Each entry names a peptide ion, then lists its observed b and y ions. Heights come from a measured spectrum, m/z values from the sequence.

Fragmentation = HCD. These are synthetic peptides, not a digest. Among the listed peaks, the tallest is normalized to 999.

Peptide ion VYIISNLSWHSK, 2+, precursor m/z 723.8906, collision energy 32
1347.706/30 [y11], 1184.642/260 [y10], 1071.558/490 [y9], 958.474/589 [y8], 871.442/120 [y7], 757.399/100 [y6]
674.356/30 [y11++], 644.315/170 [y5], 592.825/50 [y10++], 557.283/120 [y4], 536.283/60 [y9++], 489.307/20 [b4]
479.741/30 [y8++], 376.223/270 [b3], 371.204/270 [y3], 263.139/999 [b2], 234.145/90 [y2], 147.113/20 [y1]

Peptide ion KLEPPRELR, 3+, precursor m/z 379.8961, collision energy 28
505.293/999 [y8++], 448.751/280 [y7++], 417.246/20 [y3], 384.230/549 [y6++], 371.229/10 [b3], 288.203/80 [y2]
175.119/30 [y1]

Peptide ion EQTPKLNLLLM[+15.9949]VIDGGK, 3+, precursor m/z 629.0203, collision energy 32
1301.750/30 [y12], 1188.666/40 [y11], 1074.623/30 [y10], 1037.599/120 [b9], 961.539/160 [y9], 924.515/330 [b8]
878.505/50 [y16++], 848.455/969 [y8], 814.476/240 [y15++], 811.431/150 [b7], 763.952/200 [y14++], 755.439/20 [b13++]
735.371/999 [y7], 715.426/80 [y13++], 697.388/40 [b6], 588.335/769 [y6], 575.845/30 [b10++], 537.815/20 [y10++]
519.303/30 [b9++], 489.267/609 [y5], 481.273/30 [y9++], 462.761/100 [b8++], 424.731/200 [y8++], 376.183/450 [y4]
368.189/90 [y7++], 359.156/110 [b3], 261.156/539 [y3], 258.108/220 [b2], 204.134/70 [y2], 147.113/100 [y1]

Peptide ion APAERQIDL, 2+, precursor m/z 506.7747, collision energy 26
941.505/70 [y8], 881.448/110 [b8], 844.452/390 [y7], 773.415/100 [y6], 766.421/180 [b7], 653.337/60 [b6]
644.373/40 [y5], 525.278/20 [b5], 471.256/999 [y8++], 441.227/370 [b8++], 383.714/60 [b7++], 369.177/20 [b4]
360.213/10 [y3], 327.172/30 [b6++], 247.129/180 [y2], 240.134/40 [b3], 169.097/130 [b2], 132.102/60 [y1]

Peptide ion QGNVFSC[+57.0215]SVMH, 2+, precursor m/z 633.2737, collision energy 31
1137.482/30 [y10], 1080.460/40 [y9], 966.417/60 [y8], 867.349/300 [y7], 720.280/300 [y6], 633.248/90 [y5]
473.218/50 [y4], 434.178/30 [y7++], 399.199/40 [b4], 386.186/40 [y3], 300.130/120 [b3], 287.117/230 [y2]
186.087/100 [b2], 156.077/999 [y1]

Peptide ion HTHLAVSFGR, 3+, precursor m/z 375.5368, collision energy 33
749.430/40 [y7], 636.346/290 [y6], 565.309/500 [y5], 560.294/100 [b5], 489.257/130 [b4], 466.241/999 [y4]
379.209/250 [y3], 376.173/749 [b3], 280.651/180 [b5++], 245.132/380 [b4++], 239.114/230 [b2], 232.140/170 [y2]
188.590/150 [b3++], 175.119/250 [y1]

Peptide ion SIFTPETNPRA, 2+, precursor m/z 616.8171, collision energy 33
1032.511/250 [y9], 885.442/200 [y8], 784.395/999 [y7], 687.342/90 [y6], 558.299/170 [y5], 457.252/30 [y4]
449.239/70 [b4], 443.225/70 [y8++], 392.701/559 [y7++], 348.192/160 [b3], 343.209/90 [y3], 201.123/330 [b2]